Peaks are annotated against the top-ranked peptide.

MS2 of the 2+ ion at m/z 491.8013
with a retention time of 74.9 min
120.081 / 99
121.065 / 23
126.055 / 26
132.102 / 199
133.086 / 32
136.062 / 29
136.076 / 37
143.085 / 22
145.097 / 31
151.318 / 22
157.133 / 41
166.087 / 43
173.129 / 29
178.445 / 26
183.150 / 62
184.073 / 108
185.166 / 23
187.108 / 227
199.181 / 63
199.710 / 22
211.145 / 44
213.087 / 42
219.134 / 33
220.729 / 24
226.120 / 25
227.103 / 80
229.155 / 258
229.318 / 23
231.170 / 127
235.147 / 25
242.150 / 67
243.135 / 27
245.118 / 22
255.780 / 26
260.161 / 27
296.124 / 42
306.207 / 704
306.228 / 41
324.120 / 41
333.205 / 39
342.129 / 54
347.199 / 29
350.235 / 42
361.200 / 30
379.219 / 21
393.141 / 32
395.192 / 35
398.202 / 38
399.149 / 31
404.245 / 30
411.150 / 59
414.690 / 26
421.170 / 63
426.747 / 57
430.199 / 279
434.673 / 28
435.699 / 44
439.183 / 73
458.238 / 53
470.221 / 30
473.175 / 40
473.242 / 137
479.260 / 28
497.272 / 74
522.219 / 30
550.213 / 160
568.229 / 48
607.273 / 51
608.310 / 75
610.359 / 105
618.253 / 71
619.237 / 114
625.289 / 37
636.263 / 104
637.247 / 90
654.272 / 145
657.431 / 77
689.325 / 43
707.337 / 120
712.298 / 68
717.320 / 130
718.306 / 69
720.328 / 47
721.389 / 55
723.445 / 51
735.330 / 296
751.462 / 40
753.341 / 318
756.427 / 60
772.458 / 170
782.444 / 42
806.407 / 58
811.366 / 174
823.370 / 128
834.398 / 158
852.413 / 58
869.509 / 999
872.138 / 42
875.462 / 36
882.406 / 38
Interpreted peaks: 132.102 [y1], 183.150 [a2], 211.145 [b2], 242.150 [y2-H2O], 243.135 [y2-NH3], 260.161 [y2], 398.202 [PDGK internal], 426.747 [y8-NH3 2+], 497.272 [PDGKV internal], 610.359 [b6], 657.431 [y6], 723.445 [b7], 772.458 [y7], 869.509 [y8]
Rank 1: LPDGKVIQL 0.98
Mods: none
Chemical formula: C45H79N11O13
Calculated monoisotopic mass: 981.5859 Da
Mass error: +2.2 ppm
Explained intensity: 23%
Organism: Homo sapiens
Measured neutral mass: 981.588 Da

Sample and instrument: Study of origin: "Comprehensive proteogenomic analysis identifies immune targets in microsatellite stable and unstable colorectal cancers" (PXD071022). Taxon: Homo sapiens. Conditions of this sample: material: primary tumor tissue (rectum); clinical group: rectum adenocarcinoma; extract: HLA class I peptides (W6/32 immunoprecipitation). Proteolytic digestion was not part of the sample preparation. Spectra were acquired on Orbitrap Ascend.